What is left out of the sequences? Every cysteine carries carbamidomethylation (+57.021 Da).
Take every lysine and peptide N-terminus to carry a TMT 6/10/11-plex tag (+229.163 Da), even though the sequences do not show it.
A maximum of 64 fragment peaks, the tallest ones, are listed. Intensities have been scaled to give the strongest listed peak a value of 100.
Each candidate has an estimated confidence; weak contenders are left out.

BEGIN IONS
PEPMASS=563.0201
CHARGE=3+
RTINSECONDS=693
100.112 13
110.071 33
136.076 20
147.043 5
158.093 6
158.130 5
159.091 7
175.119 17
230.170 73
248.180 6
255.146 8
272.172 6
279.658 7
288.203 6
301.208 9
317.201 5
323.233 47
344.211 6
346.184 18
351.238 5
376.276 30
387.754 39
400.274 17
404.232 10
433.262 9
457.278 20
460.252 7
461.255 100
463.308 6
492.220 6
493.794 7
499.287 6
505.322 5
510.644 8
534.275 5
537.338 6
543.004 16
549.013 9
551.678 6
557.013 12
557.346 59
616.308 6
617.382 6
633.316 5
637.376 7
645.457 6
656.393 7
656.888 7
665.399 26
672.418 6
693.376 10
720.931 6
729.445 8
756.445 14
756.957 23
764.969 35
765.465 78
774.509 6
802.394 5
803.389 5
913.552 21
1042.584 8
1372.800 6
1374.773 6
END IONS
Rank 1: NKPDEIRK
Match probability: 0.95
Modifications: only the fixed ones; Formula: C66[13C]12H134N17[15N]3O20; Monoisotopic mass: 1686.0397 Da; Bond coverage: 5 of 7; Residues the ladder does not order: P3-D4, I6-R7
Assignments: 230.170 = whole tag, 557.346 = precursor-NH3+++, 323.233 = y3++, 387.754 = y4++, 376.276 = y1, 913.552 = b4, 457.278 = b4++, 557.013 = precursor-H2O+++, 1042.584 = b5, 493.794 = y6++, 656.393 = b7++, 672.418 = y7++, 774.509 = y4, 645.457 = y3, 344.211 = b1, 351.238 = b2++

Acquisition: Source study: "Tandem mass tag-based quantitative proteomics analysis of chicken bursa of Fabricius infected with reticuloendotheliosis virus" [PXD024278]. Species sampled: Gallus gallus. Sample details: strain: specific-pathogen-free chicken; material: bursa of Fabricius; fraction: 5. Proteolysis: trypsin. Instrument: Q Exactive Plus (fragmentation by HCD).